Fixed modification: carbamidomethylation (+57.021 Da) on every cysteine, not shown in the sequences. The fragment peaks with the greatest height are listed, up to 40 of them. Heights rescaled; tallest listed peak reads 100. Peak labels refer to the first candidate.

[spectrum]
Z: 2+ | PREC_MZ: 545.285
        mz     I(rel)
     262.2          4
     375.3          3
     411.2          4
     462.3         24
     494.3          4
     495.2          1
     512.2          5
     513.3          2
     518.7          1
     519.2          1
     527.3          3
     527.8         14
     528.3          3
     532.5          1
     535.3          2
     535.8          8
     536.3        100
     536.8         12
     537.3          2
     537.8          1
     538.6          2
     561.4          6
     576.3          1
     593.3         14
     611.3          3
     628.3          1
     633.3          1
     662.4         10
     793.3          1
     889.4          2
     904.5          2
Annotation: precursor-H2O(2+) at 536.3, y4 at 462.3, y6 at 662.4, y5 at 561.4, b6-NH3 at 512.2, b5-NH3 at 411.2, y2 at 262.2, b7-NH3 at 611.3, y3 at 375.3, b6-NH3+i at 513.3, b7 at 628.3
Peptide candidates:
1. QGGGQTVSLSR (high)
Modifications: none | Intensity explained: 68% | Bonds covered: 5 of 10 | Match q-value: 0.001 | Observed mass: 1088.555 Da | Order not fixed by the main ion series: Q1-Q5, S10-R11

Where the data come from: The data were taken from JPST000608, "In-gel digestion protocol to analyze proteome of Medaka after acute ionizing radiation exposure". The peptides result from digestion with trypsin. Fragment tolerance: 0.5 m/z.